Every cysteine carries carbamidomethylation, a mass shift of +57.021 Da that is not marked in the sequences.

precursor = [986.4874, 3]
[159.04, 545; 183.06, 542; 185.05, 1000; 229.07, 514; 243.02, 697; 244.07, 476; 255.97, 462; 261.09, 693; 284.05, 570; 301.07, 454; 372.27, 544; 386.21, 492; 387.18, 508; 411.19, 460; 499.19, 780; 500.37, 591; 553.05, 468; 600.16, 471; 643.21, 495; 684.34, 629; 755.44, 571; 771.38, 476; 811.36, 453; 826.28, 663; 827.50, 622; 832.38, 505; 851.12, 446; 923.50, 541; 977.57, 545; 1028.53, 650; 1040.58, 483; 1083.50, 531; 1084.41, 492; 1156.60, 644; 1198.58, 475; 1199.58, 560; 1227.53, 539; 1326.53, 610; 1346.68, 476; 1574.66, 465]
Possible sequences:
- NWADAQTQIQNIAASFDQEAAAILMAR[+10.0083], probability 99%
Modified residues: a heavy SILAC label on R27 | Elemental formula: C121[13C]6H199N33[15N]4O42S | Intensity explained: 37% | Protein's organism: Homo sapiens
Fragment ions: 159.04: W immonium; 185.05: y1; 255.97: y2; 301.07: b2; 372.27: b3; 387.18: y3; 684.34: y6; 755.44: y7; 826.28: y8; 1028.53: b9; 1083.50: y10; 1156.60: b10; 1198.58: y11; 1574.66: y15

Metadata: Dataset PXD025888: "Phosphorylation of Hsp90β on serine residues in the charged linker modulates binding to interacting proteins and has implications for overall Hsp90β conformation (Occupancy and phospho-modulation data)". Source species: Homo sapiens. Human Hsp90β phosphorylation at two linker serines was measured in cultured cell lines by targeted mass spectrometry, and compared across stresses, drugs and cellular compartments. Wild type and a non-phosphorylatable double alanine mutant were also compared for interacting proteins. MS/MS acquired on Orbitrap Fusion. MS2 resolution: low (0.5 m/z tolerance).